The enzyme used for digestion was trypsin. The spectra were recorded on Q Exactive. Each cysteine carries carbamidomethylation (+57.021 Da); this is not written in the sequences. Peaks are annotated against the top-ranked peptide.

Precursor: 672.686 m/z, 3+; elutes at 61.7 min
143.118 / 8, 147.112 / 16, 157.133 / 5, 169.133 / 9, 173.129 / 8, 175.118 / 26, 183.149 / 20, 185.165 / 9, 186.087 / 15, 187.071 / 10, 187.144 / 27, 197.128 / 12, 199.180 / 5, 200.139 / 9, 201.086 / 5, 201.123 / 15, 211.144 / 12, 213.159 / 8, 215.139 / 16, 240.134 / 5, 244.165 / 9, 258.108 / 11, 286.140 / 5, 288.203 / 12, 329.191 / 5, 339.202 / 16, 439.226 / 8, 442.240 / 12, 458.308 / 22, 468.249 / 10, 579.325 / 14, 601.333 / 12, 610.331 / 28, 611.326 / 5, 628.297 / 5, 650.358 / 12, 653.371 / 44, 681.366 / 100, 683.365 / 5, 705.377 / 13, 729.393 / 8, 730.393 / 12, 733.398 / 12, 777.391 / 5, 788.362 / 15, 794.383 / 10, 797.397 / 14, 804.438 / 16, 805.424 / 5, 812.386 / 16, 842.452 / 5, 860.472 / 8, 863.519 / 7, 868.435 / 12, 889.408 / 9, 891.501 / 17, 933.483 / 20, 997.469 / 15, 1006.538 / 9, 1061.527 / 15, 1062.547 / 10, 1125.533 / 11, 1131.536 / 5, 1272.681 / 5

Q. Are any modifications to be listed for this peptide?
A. Yes. To be listed: oxidation on M13.

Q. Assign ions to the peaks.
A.
y(1)	175.12
y(2)	288.20
y(4)	579.33
y(5)	650.36
y(6)	797.40
y(7)	868.44
y(8)	997.47
y(9)	1125.53
b(4)	442.24
b(6)	610.33
b(7)	681.37
b(9)	891.50
y(6)-CH4SO	733.40
y(7)-CH4SO	804.44
y(8)-CH4SO	933.48
a(7)	653.37
PAA internal	240.13
GEV internal	286.14
PLQ internal	339.20

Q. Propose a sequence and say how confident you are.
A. RGEVPAAPLQEAM[+15.9949]AYQLR (prob. 99%)

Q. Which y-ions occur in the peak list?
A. y1, y2, y4, y5, y6, y7, y8 and y9.

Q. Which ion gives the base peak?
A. The m/z 681.366 peak is b(7), meaning the first 7 residues (RGEVPAA), charge 1+.

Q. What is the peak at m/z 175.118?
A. m/z 175.118 represents y(1), namely the last residue (R), charge 1+.

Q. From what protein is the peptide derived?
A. Transglutaminase-like domain-containing protein (PANT1444_LOCUS22086, A0A7S0NGR1), residues 451 to 468.